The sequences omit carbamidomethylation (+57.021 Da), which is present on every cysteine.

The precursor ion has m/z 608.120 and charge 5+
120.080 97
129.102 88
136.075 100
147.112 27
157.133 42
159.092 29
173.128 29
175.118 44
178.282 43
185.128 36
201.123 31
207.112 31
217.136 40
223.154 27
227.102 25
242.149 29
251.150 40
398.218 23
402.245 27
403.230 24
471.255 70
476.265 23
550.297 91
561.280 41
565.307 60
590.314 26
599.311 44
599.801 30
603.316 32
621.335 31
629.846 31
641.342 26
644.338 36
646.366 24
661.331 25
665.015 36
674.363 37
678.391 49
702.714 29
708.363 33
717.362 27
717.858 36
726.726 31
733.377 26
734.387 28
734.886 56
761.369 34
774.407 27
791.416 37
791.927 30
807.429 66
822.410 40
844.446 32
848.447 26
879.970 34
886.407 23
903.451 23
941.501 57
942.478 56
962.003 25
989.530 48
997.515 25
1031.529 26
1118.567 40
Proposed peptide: LMNETTAVALAYGIYKQDLPSLDEKPR (prob. 0.90)
Mods: none; Formula: C135H218N34O43S; Theoretical neutral mass: 3035.5638 Da; Protein's organism: Mus musculus; Observed mass: 3035.564 Da; Residues whose order the peaks leave open: L1-A9, G13-L19, S21-L22, D23-P26
Peak annotations: y1 (175.118); y5 (644.338); y7 (844.446); y8 (941.501); y8++ (471.255); y15++ (879.970); y16+++ (641.342); y17+++ (665.015); y18+++ (702.714); a2 (217.136); int. AVA (242.149); Y immonium (136.075)

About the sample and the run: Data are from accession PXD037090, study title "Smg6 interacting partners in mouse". Sample from Mus musculus. Sample details: material: chromatoid body from testis; genotype: control (Smg6 floxed, Ngn3-Cre negative); extract: DDX4 immunoprecipitation (chromatoid body isolation). The peptides come from proteins digested with trypsin. Peptides were fragmented with HCD and the spectra were recorded on LTQ Orbitrap Elite.